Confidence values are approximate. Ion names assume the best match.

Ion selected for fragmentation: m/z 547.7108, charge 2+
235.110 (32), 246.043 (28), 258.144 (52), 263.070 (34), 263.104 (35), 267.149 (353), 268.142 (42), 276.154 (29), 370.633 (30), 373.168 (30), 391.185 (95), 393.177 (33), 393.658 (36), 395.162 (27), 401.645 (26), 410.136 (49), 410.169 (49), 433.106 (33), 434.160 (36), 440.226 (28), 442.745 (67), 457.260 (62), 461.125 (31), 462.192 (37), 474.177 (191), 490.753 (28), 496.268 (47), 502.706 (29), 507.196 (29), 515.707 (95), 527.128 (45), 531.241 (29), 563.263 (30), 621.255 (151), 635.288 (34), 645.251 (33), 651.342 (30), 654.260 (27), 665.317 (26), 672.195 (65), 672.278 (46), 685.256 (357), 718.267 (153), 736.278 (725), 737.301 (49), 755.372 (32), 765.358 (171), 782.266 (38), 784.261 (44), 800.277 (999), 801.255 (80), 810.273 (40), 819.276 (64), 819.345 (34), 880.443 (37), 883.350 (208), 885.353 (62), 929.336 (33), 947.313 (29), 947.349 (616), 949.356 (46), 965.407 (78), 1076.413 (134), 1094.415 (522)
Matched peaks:
276.15 → y2
391.19 → y3
685.26 → y5
800.28 → y6
947.35 → y7
474.18 → y7++
410.17 → b3
819.28 → b6
258.14 → y2-H2O
373.17 → y3-H2O
621.26 → y5-CH4SO
736.28 → y6-CH4SO
782.27 → y6-H2O
883.35 → y7-CH4SO
929.34 → y7-H2O
801.26 → b6-H2O
267.15 → a2
1094.42 → p
235.11 → internal FD-CO
263.07 → internal DM(ox)
263.10 → internal FD
410.14 → internal FDM(ox)
Leading candidate: FFDM(ox)M(ox)DEK - near certain, 99%
Modified residues: oxidation on M4 and oxidation on M5; Chemical formula: C47H67N9O17S2; Calculated mass: 1093.4096 Da; Precursor mass error: -2.4 ppm; Explained intensity: 70%; Backbone bonds with an ion: 5 of 7; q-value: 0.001; Protein: Probable intramembrane protease YKL100C (YKL100C, P34248); Protein positions: 149-156; Measured neutral mass: 1093.407 Da; Residues whose order the peaks leave open: E7-K8

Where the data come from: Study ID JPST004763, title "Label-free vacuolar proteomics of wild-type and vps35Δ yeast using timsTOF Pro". Organism of origin: Saccharomyces cerevisiae. Protease for the digest: trypsin. Run on timsTOF Pro.